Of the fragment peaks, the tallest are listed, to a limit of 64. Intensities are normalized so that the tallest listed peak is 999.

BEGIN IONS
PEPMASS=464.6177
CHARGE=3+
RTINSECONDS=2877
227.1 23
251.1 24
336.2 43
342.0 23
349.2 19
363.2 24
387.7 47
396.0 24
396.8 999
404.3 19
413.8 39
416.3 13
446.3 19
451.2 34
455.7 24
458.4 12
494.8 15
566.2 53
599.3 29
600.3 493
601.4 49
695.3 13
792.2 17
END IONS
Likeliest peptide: (tmtpro)-VPVPEDK(tmtpro) (almost certain, 99%)
Modifications: a TMTpro tag on the N-terminus and a TMTpro tag on K7
Share of listed intensity explained: 85%
Backbone bonds with an ion: 5 of 6
Protein's organism: Homo sapiens
Stretches of unproven order: V1-P2
Annotation:
y4 2+ 396.8
b3 600.3
y2 566.2
b3 M+1 601.4
y4-H2O 2+ 387.7
b5 2+ 413.8
y1 451.2
b2 2+ 251.1
y3 695.3

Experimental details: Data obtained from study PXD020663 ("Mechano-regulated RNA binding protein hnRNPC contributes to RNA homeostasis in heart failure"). Source species: Homo sapiens. The digest was prepared with trypsin. The mass spectrometer used was Orbitrap Fusion Lumos, with CID as the fragmentation method. Fragment tolerance: 0.5 m/z.